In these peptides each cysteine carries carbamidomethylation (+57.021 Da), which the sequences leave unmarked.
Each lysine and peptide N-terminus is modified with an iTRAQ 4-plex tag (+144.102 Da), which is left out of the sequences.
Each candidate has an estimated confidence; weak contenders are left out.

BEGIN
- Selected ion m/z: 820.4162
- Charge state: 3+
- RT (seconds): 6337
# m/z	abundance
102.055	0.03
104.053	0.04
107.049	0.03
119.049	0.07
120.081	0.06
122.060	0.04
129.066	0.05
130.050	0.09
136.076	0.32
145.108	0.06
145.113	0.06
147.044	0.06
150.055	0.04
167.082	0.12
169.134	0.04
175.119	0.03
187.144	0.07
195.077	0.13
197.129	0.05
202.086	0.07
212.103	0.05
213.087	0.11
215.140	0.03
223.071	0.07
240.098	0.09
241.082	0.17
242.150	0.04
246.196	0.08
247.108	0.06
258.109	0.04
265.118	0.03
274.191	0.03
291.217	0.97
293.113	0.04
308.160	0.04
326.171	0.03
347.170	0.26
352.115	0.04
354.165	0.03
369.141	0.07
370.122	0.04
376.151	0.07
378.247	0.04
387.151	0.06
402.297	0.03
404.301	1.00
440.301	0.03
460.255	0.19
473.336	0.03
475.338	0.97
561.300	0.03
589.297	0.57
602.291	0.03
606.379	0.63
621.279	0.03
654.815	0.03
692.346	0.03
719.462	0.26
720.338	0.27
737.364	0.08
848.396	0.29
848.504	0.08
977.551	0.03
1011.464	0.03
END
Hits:
* SDLEMQYETLQEELMALK 0.99
PTMs: only the fixed ones
Elemental formula: C101[13C]6H175N23[15N]2O36S2
Monoisotopic mass: 2458.2215 Da
Precursor mass error: +2.1 ppm
Matched intensity: 76%
Cleavages seen: 13 of 17
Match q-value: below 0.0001
Protein: Keratin, type I cytoskeletal 9 (KRT9, P35527)
Measured neutral mass: 2458.227 Da
Order taken from the database: S1-D2, E8-Q11
What each peak is:
imm(E)	102.06
imm(M)	104.05
imm(Y)	136.08
int(TL-CO)	187.14
int(TL-H2O)	197.13
int(TL)	215.14
int(QE-H2O)	240.10
int(LQ)	242.15
int(QE)	258.11
int(YE-CO)	265.12
y1-NH3	274.19
y1	291.22
int(YE)	293.11
b2	347.17
int(QEE-H2O)	369.14
int(QEE)	387.15
y2	404.30
b3	460.26
y3	475.34
a4	561.30
b4	589.30
y4	606.38
a5	692.35
y5	719.46
b5	720.34
b6	848.40
y6	848.50
y7	977.55
b7	1011.46

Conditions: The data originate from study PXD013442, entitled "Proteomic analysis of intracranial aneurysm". The sample was taken from Homo sapiens. Conditions of this sample: material: brain vessel tissue; groups in itraq mix: control and three intracranial aneurysm subgroups (pooled). Digested with trypsin. Spectra were acquired by HCD fragmentation; the instrument was LTQ Orbitrap.